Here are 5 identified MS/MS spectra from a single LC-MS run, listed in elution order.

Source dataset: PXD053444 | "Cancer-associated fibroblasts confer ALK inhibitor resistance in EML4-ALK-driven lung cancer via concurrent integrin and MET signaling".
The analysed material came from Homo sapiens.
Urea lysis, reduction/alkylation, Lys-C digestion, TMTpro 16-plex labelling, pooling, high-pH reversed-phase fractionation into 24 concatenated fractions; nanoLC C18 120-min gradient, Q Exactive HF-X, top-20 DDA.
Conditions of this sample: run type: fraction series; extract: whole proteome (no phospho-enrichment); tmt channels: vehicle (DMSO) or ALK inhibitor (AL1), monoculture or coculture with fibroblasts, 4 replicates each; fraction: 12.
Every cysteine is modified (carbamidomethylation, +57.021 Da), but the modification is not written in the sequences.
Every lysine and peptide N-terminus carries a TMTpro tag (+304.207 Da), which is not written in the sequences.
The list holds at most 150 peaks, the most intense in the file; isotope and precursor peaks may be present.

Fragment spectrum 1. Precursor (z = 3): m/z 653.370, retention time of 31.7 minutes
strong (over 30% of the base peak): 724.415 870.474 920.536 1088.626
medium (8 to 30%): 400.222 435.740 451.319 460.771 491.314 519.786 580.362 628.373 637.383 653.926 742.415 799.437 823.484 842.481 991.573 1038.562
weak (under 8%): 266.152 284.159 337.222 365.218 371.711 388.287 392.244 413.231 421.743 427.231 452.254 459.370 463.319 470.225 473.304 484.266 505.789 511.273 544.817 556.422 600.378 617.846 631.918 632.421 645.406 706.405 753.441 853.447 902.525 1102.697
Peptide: SVHNGAPAPVSGEK (confidence 99%)
Intensity explained: 94%
Protein match: Collagen alpha-3(VI) chain (COL6A3, P12111)
Position in protein: 1015-1028
Species: Homo sapiens
Residues whose order the peaks leave open: none
Assignments: 920.536 = y6, 724.415 = y4, 870.474 = b6, 1088.626 = y8, 637.383 = y3, 451.319 = y1, 823.484 = y5, 1038.562 = b8, 491.314 = b2, 435.740 = b6++, 799.437 = b5, 628.373 = b3, 842.481 = a6, 400.222 = b5++, 991.573 = y7, 519.786 = b8++, 460.771 = y6++, 580.362 = y2, 742.415 = b4, 544.817 = y8++, 392.244 = b1, 266.152 = int. PAP, 371.711 = b4++, 284.159 = int. PVS, 853.447 = b6-NH3, 365.218 = int. PAPV, 902.525 = y6-H2O, 600.378 = a3, 427.231 = b6-NH3++, 706.405 = y4-H2O, 463.319 = a2, 452.254 = y6-NH3++, 473.304 = b2-H2O, 617.846 = b10++, 470.225 = int. PVSGE, 484.266 = b7++, 511.273 = b8-NH3++

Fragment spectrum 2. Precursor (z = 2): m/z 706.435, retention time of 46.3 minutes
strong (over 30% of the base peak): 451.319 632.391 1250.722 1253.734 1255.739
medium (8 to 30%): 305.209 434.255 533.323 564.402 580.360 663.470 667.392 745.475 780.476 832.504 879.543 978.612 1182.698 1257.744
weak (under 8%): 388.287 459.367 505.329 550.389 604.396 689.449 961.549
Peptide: EVVLSEK (confidence 90%)
Intensity explained: 44%
Residues whose order the peaks leave open: none
Assignments: 632.391 = b3, 451.319 = y1, 667.392 = y3, 434.255 = b1, 745.475 = b4, 780.476 = y4, 533.323 = b2, 879.543 = y5, 978.612 = y6, 832.504 = b5, 580.360 = y2, 961.549 = b6, 505.329 = a2, 604.396 = a3

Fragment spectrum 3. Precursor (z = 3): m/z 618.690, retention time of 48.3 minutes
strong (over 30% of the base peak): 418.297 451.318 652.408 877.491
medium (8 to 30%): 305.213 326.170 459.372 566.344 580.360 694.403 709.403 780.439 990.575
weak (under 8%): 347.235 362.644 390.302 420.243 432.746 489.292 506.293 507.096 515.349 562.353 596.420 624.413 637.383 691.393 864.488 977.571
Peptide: LPHPDLPAEEK (confidence 99%)
Intensity explained: 84%
Protein match: Ubiquitin carboxyl-terminal hydrolase 39 (USP39, Q53GS9)
Position in protein: 360-370
Species: Homo sapiens
Residues whose order the peaks leave open: P4-D5
Assignments: 877.491 = y5, 652.408 = b3, 418.297 = b1, 451.318 = y1, 780.439 = y4, 580.360 = y2, 709.403 = y3, 305.213 = cleaved tag, 990.575 = y6, 326.170 = int. PDL, 977.571 = b6, 515.349 = b2, 624.413 = a3, 432.746 = b5++, 864.488 = b5, 390.302 = a1, 489.292 = b6++, 562.353 = y2-H2O, 691.393 = y3-H2O

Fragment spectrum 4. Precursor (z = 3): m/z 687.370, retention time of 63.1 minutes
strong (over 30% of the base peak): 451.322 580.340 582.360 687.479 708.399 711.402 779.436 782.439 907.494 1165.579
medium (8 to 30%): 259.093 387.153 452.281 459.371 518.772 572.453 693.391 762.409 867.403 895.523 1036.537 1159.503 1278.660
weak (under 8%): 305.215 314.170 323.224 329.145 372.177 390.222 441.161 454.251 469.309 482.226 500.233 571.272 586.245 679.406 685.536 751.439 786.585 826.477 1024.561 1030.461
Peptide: FQQAQEELAEMK (confidence 99%)
Intensity explained: 84%
Protein match: Ankycorbin (RAI14, Q9P0K7)
Position in protein: 856-867
Species: Homo sapiens
Residues whose order the peaks leave open: none
Assignments: 582.360 = y2, 779.436 = b4, 451.322 = y1, 711.402 = y3, 907.494 = b5, 782.439 = y4, 1165.579 = b7, 708.399 = b3, 580.340 = b2, 452.281 = b1, 259.093 = int. EE, 1036.537 = b6, 693.391 = y3-H2O, 895.523 = y5, 387.153 = int. QEE, 1278.660 = b8, 762.409 = b4-NH3, 305.215 = cleaved tag, 372.177 = int. EEL, 329.145 = int. AQE, 1024.561 = y6, 314.170 = int. ELA, 751.439 = a4, 500.233 = int. QEEL

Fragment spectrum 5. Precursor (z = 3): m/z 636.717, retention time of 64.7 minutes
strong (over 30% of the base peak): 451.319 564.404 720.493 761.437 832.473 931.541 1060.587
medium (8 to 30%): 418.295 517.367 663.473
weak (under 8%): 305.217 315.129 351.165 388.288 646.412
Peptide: IVEDAVEQGVLK (confidence 99%)
Intensity explained: 99%
Protein match: D-glutamate cyclase, mitochondrial (DGLUCY, Q7Z3D6)
Position in protein: 386-397
Species: Homo sapiens
Residues whose order the peaks leave open: none
Assignments: 564.404 = y2, 832.473 = b5, 931.541 = b6, 451.319 = y1, 761.437 = b4, 720.493 = y4, 1060.587 = b7, 663.473 = y3, 418.295 = b1, 517.367 = b2, 305.217 = cleaved tag, 315.129 = int. EQG, 646.412 = b3